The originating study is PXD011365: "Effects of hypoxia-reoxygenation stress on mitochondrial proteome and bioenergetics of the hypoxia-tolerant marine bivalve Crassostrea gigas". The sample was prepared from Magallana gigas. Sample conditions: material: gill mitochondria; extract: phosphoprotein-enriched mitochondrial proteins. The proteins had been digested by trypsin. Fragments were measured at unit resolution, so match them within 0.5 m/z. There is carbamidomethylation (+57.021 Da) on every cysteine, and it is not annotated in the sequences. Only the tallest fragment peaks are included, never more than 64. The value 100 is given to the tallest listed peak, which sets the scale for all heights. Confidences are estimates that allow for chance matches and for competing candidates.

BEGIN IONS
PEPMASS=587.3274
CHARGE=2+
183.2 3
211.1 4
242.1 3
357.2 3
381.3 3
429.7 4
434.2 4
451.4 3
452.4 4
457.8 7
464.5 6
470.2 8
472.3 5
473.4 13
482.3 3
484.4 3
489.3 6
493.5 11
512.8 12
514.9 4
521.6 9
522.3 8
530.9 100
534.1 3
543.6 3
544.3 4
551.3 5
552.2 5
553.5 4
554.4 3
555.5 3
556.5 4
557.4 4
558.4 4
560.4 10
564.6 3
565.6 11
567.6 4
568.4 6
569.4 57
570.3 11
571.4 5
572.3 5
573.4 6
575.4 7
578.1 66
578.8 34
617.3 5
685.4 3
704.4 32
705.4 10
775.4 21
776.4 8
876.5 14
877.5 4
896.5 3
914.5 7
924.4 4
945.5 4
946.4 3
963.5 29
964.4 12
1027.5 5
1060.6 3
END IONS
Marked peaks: 489.3 = y4, 617.3 = y5, 704.4 = y6, 775.4 = y7, 876.5 = y8, 963.5 = y9, 482.3 = y9++, 1060.6 = y10, 530.9 = y10++, 211.1 = b2, 470.2 = b5, 685.4 = b7, 914.5 = b9, 1027.5 = b10, 242.1 = y2-H2O, 472.3 = y4-NH3, 945.5 = y9-H2O, 473.4 = y9-H2O++, 381.3 = b4-H2O, 896.5 = b9-H2O, 183.2 = a2, 578.1 = precursor-H2O++, 705.4 = y6 isotope, 776.4 = y7 isotope, 877.5 = y8 isotope, 964.4 = y9 isotope
Assignment: LPSTASQTQIK
Est. probability: 0.99
Mods: none | Monoisotopic mass: 1172.6401 Da | Precursor error: +0.1 ppm | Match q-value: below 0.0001 | Neutral mass: 1172.640 Da